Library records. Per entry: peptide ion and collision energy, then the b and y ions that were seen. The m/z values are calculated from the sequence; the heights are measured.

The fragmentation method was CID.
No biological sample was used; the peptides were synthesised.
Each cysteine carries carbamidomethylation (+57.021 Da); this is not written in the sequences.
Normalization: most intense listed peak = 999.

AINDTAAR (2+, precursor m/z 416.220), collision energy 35
175.119: 74 y_1 | 185.128: 264 b_2 | 246.156: 70 y_2 | 267.138: 11 y_5++
299.171: 98 b_3 | 317.193: 95 y_3 | 324.159: 102 y_6++ | 380.701: 82 y_7++
515.246: 68 b_5 | 533.268: 160 y_5 | 586.283: 30 b_6 | 647.311: 999 y_6
657.320: 21 b_7

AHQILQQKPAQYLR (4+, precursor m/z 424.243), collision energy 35
169.085: 3 b_3++ | 175.119: 15 y_1 | 209.103: 30 b_2 | 226.137: 48 y_3++
282.169: 428 b_5++ | 288.203: 81 y_2 | 290.166: 11 y_4++ | 292.508: 4 y_7+++
316.519: 4 b_8+++ | 335.194: 37 y_8+++ | 337.162: 49 b_3 | 346.198: 505 b_6++
348.870: 9 b_9+++ | 372.549: 99 b_10+++ | 374.211: 18 y_6++ | 410.227: 250 b_7++
415.575: 307 y_10+++ | 450.246: 690 b_4 | 451.266: 613 y_3 | 453.270: 22 y_11+++
474.275: 13 b_8++ | 495.956: 16 y_12+++ | 502.288: 625 y_8++ | 522.801: 12 b_9++
541.642: 7 y_13+++ | 558.320: 694 b_10++ | 563.330: 187 b_5 | 566.317: 999 y_9++
579.325: 54 y_4 | 622.349: 188 b_11++ | 622.859: 188 y_10++ | 650.362: 3 y_5
679.401: 1 y_11++ | 691.389: 24 b_6 | 703.881: 19 b_12++ | 747.415: 22 y_6
760.423: 1 b_13++ | 819.447: 7 b_7 | 875.510: 2 y_7 | 947.542: 1 b_8

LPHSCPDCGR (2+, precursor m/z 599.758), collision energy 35
175.119: 1 y_1 | 211.144: 3 b_2 | 232.140: 1 y_2 | 298.136: 1 b_5++
302.629: 1 y_5++ | 348.203: 14 b_3 | 382.644: 1 y_6++ | 392.171: 87 y_3
404.176: 1 b_7++ | 426.160: 2 y_7++ | 435.235: 6 b_4 | 484.192: 1 b_8++
494.690: 999 y_8++ | 507.198: 3 y_4 | 543.216: 69 y_9++ | 595.266: 1 b_5
604.251: 23 y_5 | 692.318: 1 b_6 | 764.281: 60 y_6 | 807.345: 34 b_7
851.313: 79 y_7 | 967.376: 1 b_8 | 988.372: 27 y_8 | 1024.397: 2 b_9
1085.425: 1 y_9

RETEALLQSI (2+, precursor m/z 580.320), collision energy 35
219.134: 290 y_2 | 286.151: 10 b_2 | 294.143: 10 b_5++ | 347.193: 218 y_3
350.685: 25 b_6++ | 387.199: 15 b_3 | 407.227: 169 b_7++ | 460.277: 220 y_4
471.256: 145 b_8++ | 514.772: 999 b_9++ | 516.241: 81 b_4 | 573.361: 14 y_5
587.278: 92 b_5 | 644.398: 37 y_6 | 700.362: 555 b_6 | 773.440: 12 y_7
813.446: 564 b_7 | 874.488: 8 y_8 | 941.505: 651 b_8 | 1003.531: 1 y_9
1028.537: 43 b_9

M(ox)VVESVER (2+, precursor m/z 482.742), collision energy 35
175.119: 39 y_1 | 247.111: 310 b_2 | 304.162: 58 y_2 | 310.156: 2 y_5++
346.180: 418 b_3 | 359.690: 18 y_6++ | 403.230: 69 y_3 | 475.222: 73 b_4
490.262: 220 y_4 | 562.254: 17 b_5 | 619.305: 629 y_5 | 661.323: 9 b_6
718.373: 999 y_6 | 790.365: 22 b_7 | 817.441: 36 y_7